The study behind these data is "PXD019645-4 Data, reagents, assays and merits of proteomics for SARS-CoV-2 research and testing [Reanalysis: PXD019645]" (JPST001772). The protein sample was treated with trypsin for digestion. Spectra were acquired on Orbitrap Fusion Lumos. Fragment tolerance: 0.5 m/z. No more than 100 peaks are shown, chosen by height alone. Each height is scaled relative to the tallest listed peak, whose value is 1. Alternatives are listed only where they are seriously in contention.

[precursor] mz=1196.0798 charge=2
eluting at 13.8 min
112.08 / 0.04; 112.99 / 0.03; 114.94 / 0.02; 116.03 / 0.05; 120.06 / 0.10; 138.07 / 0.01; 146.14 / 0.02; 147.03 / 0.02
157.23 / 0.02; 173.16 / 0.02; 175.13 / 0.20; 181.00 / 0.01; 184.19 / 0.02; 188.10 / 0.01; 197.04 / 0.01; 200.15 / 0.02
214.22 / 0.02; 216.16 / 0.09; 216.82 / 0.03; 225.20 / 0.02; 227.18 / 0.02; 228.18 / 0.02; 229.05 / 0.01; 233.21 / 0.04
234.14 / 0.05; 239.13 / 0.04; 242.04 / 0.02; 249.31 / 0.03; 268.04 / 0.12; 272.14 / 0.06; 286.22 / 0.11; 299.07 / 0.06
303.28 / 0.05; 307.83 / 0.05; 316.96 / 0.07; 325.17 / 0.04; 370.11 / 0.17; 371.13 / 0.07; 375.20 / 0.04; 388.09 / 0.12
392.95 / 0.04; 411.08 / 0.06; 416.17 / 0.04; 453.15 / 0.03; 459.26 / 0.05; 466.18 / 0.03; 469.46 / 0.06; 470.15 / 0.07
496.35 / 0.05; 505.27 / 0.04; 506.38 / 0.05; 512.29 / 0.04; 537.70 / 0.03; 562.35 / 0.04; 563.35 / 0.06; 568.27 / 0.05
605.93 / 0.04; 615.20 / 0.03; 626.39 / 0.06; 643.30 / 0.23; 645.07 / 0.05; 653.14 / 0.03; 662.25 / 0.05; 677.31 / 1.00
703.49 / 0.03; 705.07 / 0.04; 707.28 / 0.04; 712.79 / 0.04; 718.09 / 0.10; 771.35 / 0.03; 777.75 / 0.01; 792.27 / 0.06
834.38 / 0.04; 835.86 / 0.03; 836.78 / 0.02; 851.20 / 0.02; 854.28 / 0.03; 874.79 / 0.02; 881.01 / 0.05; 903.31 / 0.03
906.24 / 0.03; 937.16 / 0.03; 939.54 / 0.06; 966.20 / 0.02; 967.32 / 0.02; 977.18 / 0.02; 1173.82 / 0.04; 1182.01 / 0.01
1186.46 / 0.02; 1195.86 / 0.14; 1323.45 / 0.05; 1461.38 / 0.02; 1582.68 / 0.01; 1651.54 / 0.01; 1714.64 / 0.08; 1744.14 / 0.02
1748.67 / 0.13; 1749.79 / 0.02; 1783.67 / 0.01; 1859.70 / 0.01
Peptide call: TNTAVRPYC(cam)FIEFDNFIQR
Assignment confidence: 99%
Modifications: carbamidomethylation on C9 | Chemical formula: C108H159N29O31S | Error: -1.1 ppm | Matched intensity: 53% | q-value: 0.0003
Interpreted peaks: 120.06: imm F, 175.13: y1, 216.16: b2, 286.22: y2-NH3, 299.07: b3-H2O, 303.28: y2, 316.96: b3, 370.11: b4-H2O, 388.09: b4, 416.17: y3, 459.26: a5, 470.15: b5-NH3, 563.35: y4, 615.20: a6, 626.39: b6-NH3, 643.30: b6, 677.31: y5, 792.27: y6, 903.31: b8, 939.54: y7, 1323.45: b11, 1714.64: b14, 1748.67: y13, 1749.79: y13 isotope